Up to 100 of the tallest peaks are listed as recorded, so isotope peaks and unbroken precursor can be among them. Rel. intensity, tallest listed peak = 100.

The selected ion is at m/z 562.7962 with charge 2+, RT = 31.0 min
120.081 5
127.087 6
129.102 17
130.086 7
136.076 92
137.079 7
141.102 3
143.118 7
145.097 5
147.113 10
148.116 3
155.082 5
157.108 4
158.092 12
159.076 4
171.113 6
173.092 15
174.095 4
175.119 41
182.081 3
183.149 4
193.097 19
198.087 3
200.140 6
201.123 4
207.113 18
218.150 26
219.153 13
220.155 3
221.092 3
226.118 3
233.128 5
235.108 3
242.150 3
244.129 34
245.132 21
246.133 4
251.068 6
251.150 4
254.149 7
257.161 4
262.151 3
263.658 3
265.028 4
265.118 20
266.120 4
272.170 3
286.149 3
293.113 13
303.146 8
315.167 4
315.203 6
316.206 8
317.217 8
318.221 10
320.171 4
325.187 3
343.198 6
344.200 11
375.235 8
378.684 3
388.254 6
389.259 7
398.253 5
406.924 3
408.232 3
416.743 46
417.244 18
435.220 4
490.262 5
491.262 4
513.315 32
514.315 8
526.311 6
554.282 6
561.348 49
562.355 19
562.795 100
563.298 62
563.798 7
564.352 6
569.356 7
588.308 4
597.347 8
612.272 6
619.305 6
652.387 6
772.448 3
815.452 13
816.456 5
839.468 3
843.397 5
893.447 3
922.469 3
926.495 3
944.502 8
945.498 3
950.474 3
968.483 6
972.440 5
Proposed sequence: YEYRPLAGR - more likely than not
Observed mass: 1123.578 Da
Fragment annotation: Y immonium (136.076), Y immonium 13C (137.079), y1-H2O (157.108), y1-NH3 (158.092), y1 (175.119), internal-LAG (242.150), y5^2 (257.161), a2 (265.118), a2 13C (266.120), y3-NH3 (286.149), b2 (293.113), internal-YR (320.171), y4-H2O (398.253), y7-NH3^2 (408.232), y7^2 (416.743), y7^2 13C (417.244), y5 (513.315), y5 13C (514.315), parent-NH3^2 (554.282), parent^2 (562.795), parent^2 13C (563.298), parent^2 13C2 (563.798), b4 (612.272), y6-NH3 (652.387), y7-NH3 (815.452), y7-NH3 13C (816.456), b7 (893.447), y8-NH3 (944.502), y8-NH3 13C (945.498), b8 (950.474)

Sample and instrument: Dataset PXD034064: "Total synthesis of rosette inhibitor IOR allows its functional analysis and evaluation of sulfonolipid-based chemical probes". Peptides were generated by digestion with trypsin.